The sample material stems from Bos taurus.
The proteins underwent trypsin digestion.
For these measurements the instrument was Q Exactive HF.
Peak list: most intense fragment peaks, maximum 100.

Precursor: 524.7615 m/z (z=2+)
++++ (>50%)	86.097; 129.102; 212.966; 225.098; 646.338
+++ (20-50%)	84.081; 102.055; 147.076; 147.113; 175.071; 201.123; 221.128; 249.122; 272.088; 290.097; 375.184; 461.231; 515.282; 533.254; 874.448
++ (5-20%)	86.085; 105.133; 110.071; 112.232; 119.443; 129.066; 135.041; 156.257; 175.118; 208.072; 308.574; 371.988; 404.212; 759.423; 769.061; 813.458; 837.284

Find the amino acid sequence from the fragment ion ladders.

With m/z 524.7615 and charge 2+, the precursor has a neutral mass of 1047.508 Da.

Reading the y ions from the C-terminus, with water plus a proton (19.018) as the start:
y1 147.113: +128.095 = K
y3 404.212: +257.099 = a gap, perhaps A + W, or E + Q
y4 533.254: +129.042 = E
y5 646.338: +113.084 = L/I
y6 759.423: +113.085 = L/I
y7 874.448: +115.025 = D
From the last y ion to the whole peptide (MH+): 174.07 = a mass that would fit S + S

Starting from a proton (1.007), the b series reads from the N-terminus:
b? 175.071: +174.064 = a mass that would fit C(+71.04), or S + S
b? 290.097: +115.026 = D

What the steps support is {174.064}DLLE{257.099}K; they leave the rest open. Any L could be I.

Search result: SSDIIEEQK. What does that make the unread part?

The gap of 174.064 is SS, calculated 174.064.
The gap of 257.099 is EQ, calculated 257.101.
The whole peptide comes to 1047.508 Da, against 1047.508 measured.

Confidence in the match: 0.99
Fragment ions:
- 147.113: y1 +K
- 404.212: y3 +EQ
- 533.254: y4 +E
- 646.338: y5 +I
- 759.423: y6 +I
- 874.448: y7 +D
- 175.071: b2 +SS
- 290.097: b3 +D
- 129.102: y1-H2O
- 272.088: b3-H2O
- 147.076: a2
- 84.081: Imm-K-NH3
- 86.097: Imm-L/I
- 102.055: Imm-E